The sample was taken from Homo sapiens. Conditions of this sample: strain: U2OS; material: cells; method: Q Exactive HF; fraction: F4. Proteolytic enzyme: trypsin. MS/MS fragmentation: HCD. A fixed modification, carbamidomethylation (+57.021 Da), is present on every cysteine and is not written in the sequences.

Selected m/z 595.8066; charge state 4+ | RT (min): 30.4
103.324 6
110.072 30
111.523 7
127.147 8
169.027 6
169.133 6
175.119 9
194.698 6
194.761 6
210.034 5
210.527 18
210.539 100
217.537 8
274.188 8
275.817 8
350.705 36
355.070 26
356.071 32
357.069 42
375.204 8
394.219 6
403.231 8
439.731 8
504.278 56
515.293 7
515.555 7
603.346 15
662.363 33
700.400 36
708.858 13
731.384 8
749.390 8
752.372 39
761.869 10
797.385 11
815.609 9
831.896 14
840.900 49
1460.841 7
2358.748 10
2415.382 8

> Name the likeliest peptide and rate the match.
LRSFSASQSTDREGASPVTEVR (firm, 99%)

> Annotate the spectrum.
[(175.119, "y1"), (274.188, "y2"), (350.705, "y6++"), (375.204, "b7++"), (394.219, "y7++"), (403.231, "y3"), (504.278, "y4"), (603.346, "y5"), (662.363, "b6"), (700.400, "y6"), (708.858, "y13++"), (731.384, "b7-H2O"), (749.390, "b7"), (752.372, "y14++"), (761.869, "b14++"), (797.385, "b15++"), (831.896, "b16-H2O++"), (840.900, "b16++")]